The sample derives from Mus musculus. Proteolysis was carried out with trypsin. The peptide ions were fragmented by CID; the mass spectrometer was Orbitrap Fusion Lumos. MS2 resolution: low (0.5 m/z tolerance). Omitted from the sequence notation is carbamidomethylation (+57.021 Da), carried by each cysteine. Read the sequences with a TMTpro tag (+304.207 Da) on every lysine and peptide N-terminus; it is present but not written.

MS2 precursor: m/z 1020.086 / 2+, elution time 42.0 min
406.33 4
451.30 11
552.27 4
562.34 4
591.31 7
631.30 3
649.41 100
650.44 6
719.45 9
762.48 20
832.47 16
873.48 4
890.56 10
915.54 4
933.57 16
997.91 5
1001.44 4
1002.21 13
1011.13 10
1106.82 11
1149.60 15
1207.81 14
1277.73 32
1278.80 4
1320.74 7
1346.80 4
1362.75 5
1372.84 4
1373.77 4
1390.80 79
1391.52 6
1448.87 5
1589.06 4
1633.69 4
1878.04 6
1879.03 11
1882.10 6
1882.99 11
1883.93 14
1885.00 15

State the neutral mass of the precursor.
2038.157 Da; that is (m/z − 1.00728) times 2.

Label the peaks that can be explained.
- b1, 406.33
- y1, 451.30
- y2, 552.27
- b3, 591.31
- y3-18, 631.30
- y3, 649.41
- y3 13C, 650.44
- b4, 719.45
- y4, 762.48
- b5, 832.47
- y5-17, 873.48
- y5, 890.56
- b6-18, 915.54
- b6, 933.57
- y6-18, 1001.44
- prec-18(2+), 1011.13
- y7, 1106.82
- b8, 1149.60
- y8, 1207.81
- b9, 1277.73
- b9 13C, 1278.80
- y9, 1320.74
- a10, 1362.75
- b10-18, 1372.84
- b10, 1390.80
- y10, 1448.87

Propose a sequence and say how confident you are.
TGQQLTSEQLPTK, near certain, 99%

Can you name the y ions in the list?
y1, y2, y3, y4, y5, y7, y8, y9 and y10.

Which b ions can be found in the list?
b1, b3, b4, b5, b6, b8, b9 and b10.

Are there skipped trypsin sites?
Missed sites: 0.

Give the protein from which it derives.
ABI family member 3 binding protein (Abi3bp, A0A338P6S8), residues 1586 to 1598.